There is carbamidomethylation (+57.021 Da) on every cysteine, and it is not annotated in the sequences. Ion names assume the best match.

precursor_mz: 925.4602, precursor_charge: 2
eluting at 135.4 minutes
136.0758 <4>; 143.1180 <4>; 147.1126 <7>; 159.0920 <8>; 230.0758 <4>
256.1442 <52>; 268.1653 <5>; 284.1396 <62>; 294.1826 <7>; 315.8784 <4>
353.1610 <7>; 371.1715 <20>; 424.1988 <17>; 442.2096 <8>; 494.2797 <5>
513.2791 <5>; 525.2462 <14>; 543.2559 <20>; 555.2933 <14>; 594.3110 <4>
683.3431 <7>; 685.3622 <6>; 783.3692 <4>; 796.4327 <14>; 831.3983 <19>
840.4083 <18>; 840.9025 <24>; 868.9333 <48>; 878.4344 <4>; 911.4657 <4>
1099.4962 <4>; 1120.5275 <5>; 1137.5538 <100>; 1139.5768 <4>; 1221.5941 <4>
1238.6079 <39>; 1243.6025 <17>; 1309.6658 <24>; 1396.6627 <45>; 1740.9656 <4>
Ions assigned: {"y1": 147.1126, "y2": 294.1826, "y4": 555.2933, "y5": 683.3431, "y6": 796.4327, "y7": 911.4657, "y9": 1137.5538, "y10": 1238.6079, "y11": 1309.6658, "y12": 1396.6627, "y14++": 840.4083, "b3": 268.1653, "y9-NH3": 1120.5275, "y10-NH3": 1221.5941, "y13-NH3++": 783.3692, "y14-H2O++": 831.3983, "b6-H2O": 594.3110, "a2": 143.1180, "PW-CO internal": 256.1442, "PW internal": 284.1396, "PWS-H2O internal": 353.1610, "PWS internal": 371.1715, "PWSA internal": 442.2096, "PWSAT internal": 543.2559, "imm W": 159.0920, "y14++ isotope": 840.9025}
Possible peptides:
1) GLPWSATPEDIQNFFK	0.99
PTMs: none | Elemental formula: C87H124N20O25 | Calculated monoisotopic mass: 1848.9046 Da | Precursor error: +0.6 ppm | Bond coverage: 12 of 15 | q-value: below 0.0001

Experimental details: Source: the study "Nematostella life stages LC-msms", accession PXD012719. Organism(s): Nematostella vectensis. The digest was prepared with trypsin. Run on Q Exactive, fragmented with HCD.